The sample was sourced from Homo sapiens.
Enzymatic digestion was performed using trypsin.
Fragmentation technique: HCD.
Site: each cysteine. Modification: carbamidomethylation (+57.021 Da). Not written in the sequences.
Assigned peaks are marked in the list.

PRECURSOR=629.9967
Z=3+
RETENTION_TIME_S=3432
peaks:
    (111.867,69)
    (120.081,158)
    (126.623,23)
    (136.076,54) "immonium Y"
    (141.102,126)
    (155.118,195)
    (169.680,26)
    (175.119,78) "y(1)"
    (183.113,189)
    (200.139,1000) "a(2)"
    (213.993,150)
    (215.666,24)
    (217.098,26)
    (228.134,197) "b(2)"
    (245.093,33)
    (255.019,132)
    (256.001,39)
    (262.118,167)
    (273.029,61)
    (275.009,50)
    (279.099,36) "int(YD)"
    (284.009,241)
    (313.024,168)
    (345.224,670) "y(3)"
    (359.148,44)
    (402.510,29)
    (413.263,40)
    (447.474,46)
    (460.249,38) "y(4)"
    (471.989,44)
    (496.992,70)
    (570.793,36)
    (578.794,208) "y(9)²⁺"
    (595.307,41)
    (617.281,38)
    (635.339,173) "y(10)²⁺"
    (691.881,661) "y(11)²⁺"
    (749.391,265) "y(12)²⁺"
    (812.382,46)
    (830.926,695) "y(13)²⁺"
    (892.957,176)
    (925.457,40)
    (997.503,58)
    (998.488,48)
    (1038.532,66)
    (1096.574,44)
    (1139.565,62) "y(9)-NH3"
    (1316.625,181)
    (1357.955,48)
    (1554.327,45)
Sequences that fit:
#1 NIYDILPWRQEDLGR: near certain, 99%
Chemical formula: C85H130N24O25
Error: +2.3 ppm
Backbone bonds with an ion: 8 of 14
Neutral mass: 1886.968 Da